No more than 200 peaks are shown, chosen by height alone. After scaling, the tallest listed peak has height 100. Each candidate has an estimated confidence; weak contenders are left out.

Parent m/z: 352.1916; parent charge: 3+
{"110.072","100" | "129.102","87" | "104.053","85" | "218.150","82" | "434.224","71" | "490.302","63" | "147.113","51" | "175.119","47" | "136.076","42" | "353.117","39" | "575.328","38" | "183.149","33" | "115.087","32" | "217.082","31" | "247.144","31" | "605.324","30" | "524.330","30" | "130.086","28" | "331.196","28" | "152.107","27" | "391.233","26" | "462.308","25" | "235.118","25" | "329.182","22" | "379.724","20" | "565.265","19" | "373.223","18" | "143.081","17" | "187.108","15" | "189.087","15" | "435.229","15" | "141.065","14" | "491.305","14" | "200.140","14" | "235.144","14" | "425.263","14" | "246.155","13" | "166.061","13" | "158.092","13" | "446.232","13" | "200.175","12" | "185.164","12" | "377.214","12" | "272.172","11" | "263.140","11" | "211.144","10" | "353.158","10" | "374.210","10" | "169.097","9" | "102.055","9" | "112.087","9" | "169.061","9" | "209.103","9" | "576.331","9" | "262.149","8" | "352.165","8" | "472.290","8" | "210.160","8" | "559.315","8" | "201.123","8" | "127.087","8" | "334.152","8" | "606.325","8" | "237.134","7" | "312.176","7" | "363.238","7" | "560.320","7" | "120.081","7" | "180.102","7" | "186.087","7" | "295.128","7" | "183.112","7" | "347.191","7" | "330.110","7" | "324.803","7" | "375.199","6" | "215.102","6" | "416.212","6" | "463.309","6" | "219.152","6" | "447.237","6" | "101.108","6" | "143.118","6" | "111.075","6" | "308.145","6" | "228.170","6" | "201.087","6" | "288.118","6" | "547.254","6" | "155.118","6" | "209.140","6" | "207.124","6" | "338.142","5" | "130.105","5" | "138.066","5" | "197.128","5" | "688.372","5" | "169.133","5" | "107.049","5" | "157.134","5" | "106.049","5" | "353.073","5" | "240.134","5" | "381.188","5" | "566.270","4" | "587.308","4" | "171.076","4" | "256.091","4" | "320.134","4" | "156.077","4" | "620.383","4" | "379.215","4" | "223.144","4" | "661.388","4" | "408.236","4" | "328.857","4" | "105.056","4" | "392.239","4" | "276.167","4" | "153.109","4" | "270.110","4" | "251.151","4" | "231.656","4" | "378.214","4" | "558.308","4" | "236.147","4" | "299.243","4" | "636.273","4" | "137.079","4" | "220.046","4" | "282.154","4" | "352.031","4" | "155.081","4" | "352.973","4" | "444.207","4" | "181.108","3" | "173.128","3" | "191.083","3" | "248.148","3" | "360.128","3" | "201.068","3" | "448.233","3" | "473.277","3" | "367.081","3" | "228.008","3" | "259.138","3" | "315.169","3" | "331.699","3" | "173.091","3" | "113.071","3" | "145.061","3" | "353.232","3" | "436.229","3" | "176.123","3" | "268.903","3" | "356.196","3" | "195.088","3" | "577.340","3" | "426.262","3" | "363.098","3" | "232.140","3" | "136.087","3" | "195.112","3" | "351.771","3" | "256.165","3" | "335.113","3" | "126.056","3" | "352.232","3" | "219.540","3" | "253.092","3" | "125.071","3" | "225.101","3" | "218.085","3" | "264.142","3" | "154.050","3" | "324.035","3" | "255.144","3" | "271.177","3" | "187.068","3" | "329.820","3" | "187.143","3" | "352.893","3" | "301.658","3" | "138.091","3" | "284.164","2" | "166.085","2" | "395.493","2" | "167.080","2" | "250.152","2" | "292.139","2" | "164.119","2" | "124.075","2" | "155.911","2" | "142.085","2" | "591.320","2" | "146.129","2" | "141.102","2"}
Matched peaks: 147.11 -> y1 | 218.15 -> y2 | 347.19 -> y3 | 434.22 -> y4 | 565.27 -> y5 | 228.17 -> b2 | 391.23 -> b3 | 490.30 -> b4 | 129.10 -> y1-H2O | 130.09 -> y1-NH3 | 200.14 -> y2-H2O | 201.12 -> y2-NH3 | 329.18 -> y3-H2O | 416.21 -> y4-H2O | 209.10 -> y4-NH3^2 | 547.25 -> y5-H2O | 210.16 -> b2-H2O | 211.14 -> b2-NH3 | 373.22 -> b3-H2O | 374.21 -> b3-NH3 | 472.29 -> b4-H2O | 473.28 -> b4-NH3 | 101.11 -> a1 | 200.18 -> a2 | 363.24 -> a3 | 462.31 -> a4 | 270.11 -> int SEA-H2O | 288.12 -> int SEA | 102.06 -> Imm-E | 104.05 -> Imm-M | 136.08 -> Imm-Y | 105.06 -> Imm-M 13C | 130.11 -> y1-H2O 13C | 137.08 -> Imm-Y 13C | 219.15 -> y2 13C | 392.24 -> b3 13C | 435.23 -> y4 13C | 436.23 -> y4 13C2 | 463.31 -> a4 13C | 491.31 -> b4 13C | 566.27 -> y5 13C
Leading candidate: KVYVMSEAK, 99%
Modified residues: none; Calculated mass: 1053.5529 Da; Mass error: +0.1 ppm; Observed mass: 1053.553 Da; Order not fixed by the main ion series: K1-V2

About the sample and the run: Digestion was done with trypsin. Acquisition details: instrument Q Exactive HF, fragmentation HCD.